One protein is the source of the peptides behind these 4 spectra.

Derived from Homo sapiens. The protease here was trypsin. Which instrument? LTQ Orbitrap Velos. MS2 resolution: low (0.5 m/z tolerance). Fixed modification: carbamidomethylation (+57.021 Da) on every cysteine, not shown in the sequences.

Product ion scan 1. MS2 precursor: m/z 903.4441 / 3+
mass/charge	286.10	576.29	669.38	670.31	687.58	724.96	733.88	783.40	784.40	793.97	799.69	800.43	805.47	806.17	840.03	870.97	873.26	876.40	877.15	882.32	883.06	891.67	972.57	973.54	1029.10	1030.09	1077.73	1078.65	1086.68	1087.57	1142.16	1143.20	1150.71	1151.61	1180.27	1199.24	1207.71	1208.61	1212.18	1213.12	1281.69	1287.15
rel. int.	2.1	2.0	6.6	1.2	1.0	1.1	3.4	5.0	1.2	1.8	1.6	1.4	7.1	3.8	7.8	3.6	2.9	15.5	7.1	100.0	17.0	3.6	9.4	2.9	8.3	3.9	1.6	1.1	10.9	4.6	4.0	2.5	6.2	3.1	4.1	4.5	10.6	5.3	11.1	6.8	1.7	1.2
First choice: M[+15.9949]FNQDIEK[+8.0142]LVEGEEVVR[+10.0083]ENETR[+10.0083]
Assignment confidence: very strong, 99%
Assignments: 286.10 is y2 | 576.29 is y9^2 | 669.38 is y11^2 | 733.88 is y12^2 | 783.40 is y13^2 | 840.03 is y14^2 | 972.57 is y16^2 | 1029.10 is y17^2 | 1086.68 is y18^2 | 1150.71 is y19^2 | 1207.71 is y20^2 | 805.47 is y20^3 | 1212.18 is b20^2 | 876.40 is b7-H2O

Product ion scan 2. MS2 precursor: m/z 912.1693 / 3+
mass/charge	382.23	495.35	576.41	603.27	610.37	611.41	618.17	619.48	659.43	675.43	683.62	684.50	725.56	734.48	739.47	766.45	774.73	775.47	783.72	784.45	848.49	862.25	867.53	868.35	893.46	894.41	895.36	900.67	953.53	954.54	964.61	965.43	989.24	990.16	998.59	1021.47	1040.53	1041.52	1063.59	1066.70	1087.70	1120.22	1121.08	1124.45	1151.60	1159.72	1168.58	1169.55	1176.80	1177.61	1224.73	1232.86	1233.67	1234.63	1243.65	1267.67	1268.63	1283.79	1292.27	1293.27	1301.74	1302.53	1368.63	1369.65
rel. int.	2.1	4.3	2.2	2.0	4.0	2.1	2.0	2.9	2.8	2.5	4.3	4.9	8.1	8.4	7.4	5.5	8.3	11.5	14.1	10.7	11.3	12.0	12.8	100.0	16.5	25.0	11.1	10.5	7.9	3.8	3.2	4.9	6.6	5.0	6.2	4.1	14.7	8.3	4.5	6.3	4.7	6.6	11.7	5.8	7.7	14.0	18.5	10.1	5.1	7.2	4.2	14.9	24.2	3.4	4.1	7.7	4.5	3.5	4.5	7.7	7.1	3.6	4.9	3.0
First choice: K[+4.0251]HFGEFFNLNQTVQSTIEDIK[+4.0251]VK[+4.0251]
Assignment confidence: very strong, 99%
Assignments: 382.23 is y3 | 495.35 is y4 | 610.37 is y5 | 739.47 is y6 | 953.53 is y8 | 1040.53 is y9 | 1168.58 is y10 | 1267.67 is y11 | 1368.63 is y12 | 1066.70 is y18^2 | 1159.72 is y20^2 | 1232.86 is y21^2 | 1301.74 is y22^2 | 868.35 is y22^3 | 603.27 is b5 | 1124.45 is b9 | 734.48 is b12^2 | 783.72 is b13^2 | 998.59 is b17^2 | 725.56 is b12-H2O^2 | 774.73 is b13-H2O^2 | 611.41 is y5+i | 954.54 is y8+i | 1041.52 is y9+i | 1169.55 is y10+i | 1268.63 is y11+i | 1369.65 is y12+i

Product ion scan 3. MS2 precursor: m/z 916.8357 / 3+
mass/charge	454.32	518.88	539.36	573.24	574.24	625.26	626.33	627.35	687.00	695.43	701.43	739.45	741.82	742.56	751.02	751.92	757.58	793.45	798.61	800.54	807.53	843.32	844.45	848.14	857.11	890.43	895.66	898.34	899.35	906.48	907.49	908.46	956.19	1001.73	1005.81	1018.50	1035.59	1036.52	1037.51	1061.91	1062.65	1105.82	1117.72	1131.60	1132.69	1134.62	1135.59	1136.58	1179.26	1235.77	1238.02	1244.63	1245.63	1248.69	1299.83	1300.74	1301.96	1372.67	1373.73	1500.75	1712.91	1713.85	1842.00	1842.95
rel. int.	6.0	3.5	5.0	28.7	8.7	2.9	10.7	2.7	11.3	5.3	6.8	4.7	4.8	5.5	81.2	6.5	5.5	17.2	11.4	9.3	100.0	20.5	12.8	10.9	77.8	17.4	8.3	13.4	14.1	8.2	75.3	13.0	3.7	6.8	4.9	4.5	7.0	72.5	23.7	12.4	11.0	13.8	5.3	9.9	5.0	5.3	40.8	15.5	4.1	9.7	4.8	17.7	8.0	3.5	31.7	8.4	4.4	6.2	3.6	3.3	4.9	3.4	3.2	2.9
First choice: TFEIIVHQYIQQLVEPALSM[+15.9949]LQK[+4.0251]
Assignment confidence: very strong, 99%
Assignments: 539.36 is y4 | 626.33 is y5 | 739.45 is y6 | 907.49 is y8 | 454.32 is y8^2 | 1036.52 is y9 | 518.88 is y9^2 | 1135.59 is y10 | 1248.69 is y11 | 1131.60 is b9 | 1244.63 is b10 | 1372.67 is b11 | 687.00 is b11^2 | 1500.75 is b12 | 751.02 is b12^2 | 807.53 is b13^2 | 1712.91 is b14 | 857.11 is b14^2 | 1842.00 is b15 | 1061.91 is b18^2 | 1105.82 is b19^2 | 1179.26 is b20^2 | 1235.77 is b21^2 | 1299.83 is b22^2 | 793.45 is y7-NH3 | 890.43 is y8-NH3 | 1018.50 is y9-H2O | 1117.72 is y10-H2O | 800.54 is y14-H2O^2 | 741.82 is b12-H2O^2 | 798.61 is b13-H2O^2 | 848.14 is b14-H2O^2 | 627.35 is y5+i | 908.46 is y8+i | 1037.51 is y9+i | 1132.69 is b9+i | 1136.58 is y10+i | 1245.63 is b10+i | 1373.73 is b11+i | 1713.85 is b14+i | 1842.95 is b15+i

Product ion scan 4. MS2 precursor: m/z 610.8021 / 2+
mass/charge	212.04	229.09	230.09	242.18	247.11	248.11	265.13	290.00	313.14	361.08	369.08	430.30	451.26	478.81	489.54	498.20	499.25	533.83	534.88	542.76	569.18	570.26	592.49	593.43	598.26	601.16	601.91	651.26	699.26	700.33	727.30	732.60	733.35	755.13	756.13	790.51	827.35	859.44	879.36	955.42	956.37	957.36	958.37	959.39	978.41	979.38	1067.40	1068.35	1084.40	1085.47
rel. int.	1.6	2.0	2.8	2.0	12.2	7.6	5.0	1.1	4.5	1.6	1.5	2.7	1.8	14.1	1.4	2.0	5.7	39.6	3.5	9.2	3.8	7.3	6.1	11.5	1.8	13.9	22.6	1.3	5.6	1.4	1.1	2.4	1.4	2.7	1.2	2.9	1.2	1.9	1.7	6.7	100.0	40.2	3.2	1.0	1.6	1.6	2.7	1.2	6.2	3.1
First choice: K[+8.0142]QPCEAWAGR[+10.0083]
Assignment confidence: very strong, 99%
Assignments: 313.14 is y3 | 499.25 is y4 | 570.26 is y5 | 699.26 is y6 | 430.30 is y7^2 | 956.37 is y8 | 478.81 is y8^2 | 1084.40 is y9 | 542.76 is y9^2 | 265.13 is b2 | 651.26 is b5 | 1067.40 is y9-NH3 | 533.83 is y9-H2O^2 | 247.11 is b2-H2O | 601.91 is p-H2O^2 | 700.33 is y6+i | 957.36 is y8+i | 1068.35 is y9-NH3+i | 1085.47 is y9+i

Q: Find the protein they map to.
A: Interferon-induced GTP-binding protein Mx2 (MX2, P20592).

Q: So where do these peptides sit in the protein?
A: KQPCEAWAGR (161-170), MFNQDIEKLVEGEEVVRENETR (428-449), TFEIIVHQYIQQLVEPALSMLQK (500-522), KHFGEFFNLNQTVQSTIEDIKVK (537-559).

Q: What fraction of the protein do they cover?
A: The coverage comes to 78 of 715 residues, or 11%.